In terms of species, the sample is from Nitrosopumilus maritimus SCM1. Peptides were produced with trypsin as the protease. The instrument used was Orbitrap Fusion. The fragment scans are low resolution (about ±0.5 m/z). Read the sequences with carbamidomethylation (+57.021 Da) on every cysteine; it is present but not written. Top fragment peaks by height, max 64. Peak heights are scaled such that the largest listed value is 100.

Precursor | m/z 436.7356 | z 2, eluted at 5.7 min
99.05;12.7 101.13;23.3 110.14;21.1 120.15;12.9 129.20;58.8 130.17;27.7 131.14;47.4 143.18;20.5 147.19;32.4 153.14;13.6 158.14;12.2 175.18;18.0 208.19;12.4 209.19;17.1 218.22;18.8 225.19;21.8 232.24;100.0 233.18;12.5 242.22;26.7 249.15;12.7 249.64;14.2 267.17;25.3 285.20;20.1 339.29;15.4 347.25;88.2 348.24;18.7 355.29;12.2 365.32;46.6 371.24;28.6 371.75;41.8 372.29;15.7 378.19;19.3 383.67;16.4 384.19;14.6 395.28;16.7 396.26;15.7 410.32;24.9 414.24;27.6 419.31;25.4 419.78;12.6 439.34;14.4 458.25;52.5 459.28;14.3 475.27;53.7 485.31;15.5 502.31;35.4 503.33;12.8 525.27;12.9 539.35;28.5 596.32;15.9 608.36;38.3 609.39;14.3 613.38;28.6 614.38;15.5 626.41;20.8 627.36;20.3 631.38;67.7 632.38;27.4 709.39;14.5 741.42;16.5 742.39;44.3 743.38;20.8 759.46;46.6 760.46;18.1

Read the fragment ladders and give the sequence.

The precursor's neutral mass is 871.457 Da, given m/z 436.7356 and charge 2+.

y series, C-terminal end first, starting from the mass of water plus a proton (19.018):
y1 147.19: +128.17 = K/Q
y2 218.22: +71.03 = A
y3 365.32: +147.10 = F
y4 502.31: +136.99 = H
y5 631.38: +129.07 = E
y6 759.46: +128.08 = K/Q
Whole peptide (MH+) minus the last y ion: 113.00 = L/I

With a proton (1.007) as the starting point, the b ladder from the N-terminus reads:
b2 242.22: +241.21 = a gap consistent with K/Q + L/I
b3 371.24: +129.02 = E

For the matched peptide, LQEHFAK, the calculated mass is 871.455 Da. Caveat: nothing in these steps tells L from I or K from Q.

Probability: 99%
Identified fragments: 347.25 is y3-H2O, 631.38 is y5, 129.20 is y1-H2O, 759.46 is y6, 365.32 is y3, 502.31 is y4, 147.19 is y1, 371.24 is b3, 613.38 is y5-H2O, 632.38 is y5 isotope, 242.22 is b2, 225.19 is b2-NH3, 110.14 is immonium H, 218.22 is y2, 760.46 is y6 isotope, 741.42 is y6-H2O, 485.31 is y4-NH3, 709.39 is b6-NH3, 120.15 is immonium F, 503.33 is y4 isotope